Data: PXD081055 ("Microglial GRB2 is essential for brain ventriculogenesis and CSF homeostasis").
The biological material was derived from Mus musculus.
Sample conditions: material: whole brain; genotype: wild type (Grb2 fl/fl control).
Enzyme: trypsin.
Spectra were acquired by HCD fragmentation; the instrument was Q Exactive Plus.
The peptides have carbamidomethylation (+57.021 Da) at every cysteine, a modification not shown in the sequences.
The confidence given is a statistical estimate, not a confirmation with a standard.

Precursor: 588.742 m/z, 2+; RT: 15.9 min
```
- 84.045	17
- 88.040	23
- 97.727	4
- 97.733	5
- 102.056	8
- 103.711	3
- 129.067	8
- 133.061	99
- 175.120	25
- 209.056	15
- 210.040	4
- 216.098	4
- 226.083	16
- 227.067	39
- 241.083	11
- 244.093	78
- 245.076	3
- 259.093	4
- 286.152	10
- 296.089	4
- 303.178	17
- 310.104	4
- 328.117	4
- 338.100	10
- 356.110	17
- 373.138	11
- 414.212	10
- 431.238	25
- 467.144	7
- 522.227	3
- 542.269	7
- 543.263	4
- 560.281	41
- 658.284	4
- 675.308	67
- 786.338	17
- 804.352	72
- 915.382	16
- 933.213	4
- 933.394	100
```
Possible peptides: {"DQEEDEQQR": "99%"}
PTMs: none
Monoisotopic mass: 1175.4691 Da
Cleavages seen: 7 of 8
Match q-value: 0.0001
From protein: Rab GTPase-binding effector protein 1 (Rabep1, O35551)
Species: Mus musculus
Order not fixed by the main ion series: D1-Q2
Labelled peaks: 84.045 is imm E-18, 88.040 is a1, 102.056 is imm E, 175.120 is y1, 216.098 is a2, 226.083 is b2-18, 227.067 is b2-17, 241.083 is int. EE-18, 244.093 is b2, 245.076 is int. ED, 259.093 is int. EE, 286.152 is y2-17, 303.178 is y2, 356.110 is b3-17, 373.138 is b3, 414.212 is y3-17, 431.238 is y3, 522.227 is y8-18(2+), 542.269 is y4-18, 560.281 is y4, 658.284 is y5-17, 675.308 is y5, 786.338 is y6-18, 804.352 is y6, 915.382 is y7-18, 933.394 is y7